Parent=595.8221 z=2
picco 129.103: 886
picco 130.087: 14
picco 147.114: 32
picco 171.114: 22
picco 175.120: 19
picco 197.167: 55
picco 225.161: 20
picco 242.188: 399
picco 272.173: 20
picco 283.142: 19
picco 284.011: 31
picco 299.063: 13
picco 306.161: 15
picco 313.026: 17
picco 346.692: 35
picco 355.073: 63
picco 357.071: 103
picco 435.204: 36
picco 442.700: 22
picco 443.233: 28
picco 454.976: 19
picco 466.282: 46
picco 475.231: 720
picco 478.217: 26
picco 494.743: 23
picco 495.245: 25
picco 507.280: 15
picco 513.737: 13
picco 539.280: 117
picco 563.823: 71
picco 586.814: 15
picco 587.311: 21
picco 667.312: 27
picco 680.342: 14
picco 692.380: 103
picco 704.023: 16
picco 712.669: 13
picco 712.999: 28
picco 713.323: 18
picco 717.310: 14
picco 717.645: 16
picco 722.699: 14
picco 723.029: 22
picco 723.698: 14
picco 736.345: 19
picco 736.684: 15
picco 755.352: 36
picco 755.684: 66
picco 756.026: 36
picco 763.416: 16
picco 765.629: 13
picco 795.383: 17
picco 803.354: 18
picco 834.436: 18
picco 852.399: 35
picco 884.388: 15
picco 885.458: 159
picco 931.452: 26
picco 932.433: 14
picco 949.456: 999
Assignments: y1 +K at 147.114 | y6 at 795.383 | y7 +G at 852.399 | y8 +P at 949.456 | y8²⁺ at 475.231 | y9²⁺ +K at 539.280 | b2 +LK at 242.188 | b8 at 931.452 | y1-H2O at 129.103 | y1-NH3 at 130.087 | y8-CH4SO at 885.458 | y8-NH3 at 932.433 | y8-CH4SO²⁺ at 443.233 | y9-CH4SO²⁺ at 507.280 | b2-NH3 at 225.161 | prec-CH4SO²⁺ at 563.823 | prec-H2O²⁺ at 586.814 | prec-NH3²⁺ at 587.311 | internal PGQ at 283.142
Top candidate: LKPGQMEM(ox)LK
How sure: possible
Competing matches: LKPGQM(ox)EMLK (possible)
Same sequence; the site is what is uncertain.

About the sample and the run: Sample from Homo sapiens. The digestion used trypsin. Spectra were acquired by HCD fragmentation.